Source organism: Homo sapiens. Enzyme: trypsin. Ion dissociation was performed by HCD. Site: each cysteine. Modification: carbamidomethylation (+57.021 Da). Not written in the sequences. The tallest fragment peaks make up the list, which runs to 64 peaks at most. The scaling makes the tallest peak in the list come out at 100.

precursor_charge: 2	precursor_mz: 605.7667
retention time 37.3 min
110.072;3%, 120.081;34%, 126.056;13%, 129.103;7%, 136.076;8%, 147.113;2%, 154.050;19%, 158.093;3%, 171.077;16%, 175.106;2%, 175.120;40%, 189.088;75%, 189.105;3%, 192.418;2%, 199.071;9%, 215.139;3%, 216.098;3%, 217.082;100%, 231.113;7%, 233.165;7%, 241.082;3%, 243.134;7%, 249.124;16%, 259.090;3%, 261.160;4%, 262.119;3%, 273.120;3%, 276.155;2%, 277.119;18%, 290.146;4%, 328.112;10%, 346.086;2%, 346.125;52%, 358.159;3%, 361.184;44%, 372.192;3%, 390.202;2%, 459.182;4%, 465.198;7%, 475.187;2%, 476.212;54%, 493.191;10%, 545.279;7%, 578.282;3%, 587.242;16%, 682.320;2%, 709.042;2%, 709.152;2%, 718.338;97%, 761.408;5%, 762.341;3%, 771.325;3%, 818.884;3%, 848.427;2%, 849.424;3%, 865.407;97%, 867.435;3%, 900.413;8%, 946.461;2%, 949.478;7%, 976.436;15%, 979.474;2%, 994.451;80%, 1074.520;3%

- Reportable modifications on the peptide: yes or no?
  The answer is yes: deamidation on Q2.

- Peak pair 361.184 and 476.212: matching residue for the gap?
  Taking the difference yields 115.028, in agreement with aspartate (D), residue mass 115.027.

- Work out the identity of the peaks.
  imm. F: 120.081
y1-NH3: 158.093
y1: 175.120
a2: 189.088
b2-H2O: 199.071
int. LE-CO: 215.139
b2: 217.082
int. FL-CO: 233.165
int. LE: 243.134
int. EF-CO: 249.124
int. FL: 261.160
y2-NH3: 273.120
int. EF: 277.119
y2: 290.146
b3-H2O: 328.112
b3: 346.125
int. LED: 358.159
y3: 361.184
int. EFL-H2O: 372.192
int. EFL: 390.202
y4-NH3: 459.182
a4: 465.198
b4-H2O: 475.187
y4: 476.212
b4: 493.191
y5-H2O: 587.242
y6: 718.338
y7: 865.407
y8-H2O: 976.436
y8: 994.451

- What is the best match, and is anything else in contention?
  {"SQ(deam)EFLEDADR": "99%"}

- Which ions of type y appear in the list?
  y1, y2, y3, y4, y6, y7 and y8.